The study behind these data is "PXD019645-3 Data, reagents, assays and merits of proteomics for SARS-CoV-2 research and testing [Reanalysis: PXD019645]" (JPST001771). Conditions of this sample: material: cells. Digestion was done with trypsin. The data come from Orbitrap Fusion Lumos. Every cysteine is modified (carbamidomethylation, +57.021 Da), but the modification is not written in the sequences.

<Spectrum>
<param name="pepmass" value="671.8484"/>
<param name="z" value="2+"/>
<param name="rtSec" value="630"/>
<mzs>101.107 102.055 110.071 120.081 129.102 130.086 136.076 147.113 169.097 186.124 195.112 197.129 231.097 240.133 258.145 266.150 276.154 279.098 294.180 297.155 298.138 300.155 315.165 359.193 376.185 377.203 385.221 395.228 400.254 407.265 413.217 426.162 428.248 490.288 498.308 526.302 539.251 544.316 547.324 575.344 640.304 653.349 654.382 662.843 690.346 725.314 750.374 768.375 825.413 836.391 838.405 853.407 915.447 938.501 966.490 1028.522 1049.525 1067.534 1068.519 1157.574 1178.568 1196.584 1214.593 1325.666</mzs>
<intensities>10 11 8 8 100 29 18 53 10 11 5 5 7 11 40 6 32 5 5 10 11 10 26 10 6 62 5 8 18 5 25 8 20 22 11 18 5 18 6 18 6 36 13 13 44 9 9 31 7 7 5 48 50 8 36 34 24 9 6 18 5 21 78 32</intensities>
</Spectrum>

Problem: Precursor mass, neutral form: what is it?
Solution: With 1.00728 as the proton mass, (m/z − 1.00728) × 2 = 1341.682 Da.

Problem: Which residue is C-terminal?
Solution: The residue is lysine (K).

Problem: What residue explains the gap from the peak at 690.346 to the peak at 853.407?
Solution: The residue matching the gap of 163.061 is tyrosine (Y), residue mass 163.063.

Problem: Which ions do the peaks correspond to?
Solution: 147.11 is y1+; 276.15 is y2+; 377.20 is y3+; 490.29 is y4+; 653.35 is y5+; 768.38 is y6+; 915.45 is y7+; 1028.52 is y8+; 1157.57 is y9+; 1214.59 is y10+; 186.12 is b2+; 315.17 is b3+; 428.25 is b4+; 690.35 is b6+; 853.41 is b7+; 966.49 is b8+; 1067.53 is b9+; 1196.58 is b10+; 129.10 is y1-H2O+; 130.09 is y1-NH3+; 258.15 is y2-H2O+; 359.19 is y3-H2O+; 750.37 is y6-H2O+; 169.10 is b2-NH3+; 297.16 is b3-H2O+; 298.14 is b3-NH3+; 836.39 is b7-NH3+; 1049.53 is b9-H2O+; 1178.57 is b10-H2O+; 101.11 is a1+; 400.25 is a4+; 825.41 is a7+; 938.50 is a8+; 662.84 is precursor-H2O++; 231.10 is int. TE; 279.10 is int. DY; 300.16 is int. GEL; 376.19 is int. LFD; 426.16 is int. FDY; 539.25 is int. LFDY; 102.06 is imm. E; 120.08 is imm. F; 136.08 is imm. Y

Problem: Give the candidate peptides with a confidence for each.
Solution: {"KGELFDYLTEK": "high, 99%"}

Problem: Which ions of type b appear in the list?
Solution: b2, b3, b4, b6, b7, b8, b9 and b10.

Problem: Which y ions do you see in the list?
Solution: y1, y2, y3, y4, y5, y6, y7, y8, y9 and y10.

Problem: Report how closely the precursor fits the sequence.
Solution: By calculation the m/z is 671.8481, which means an error of +0.5 ppm.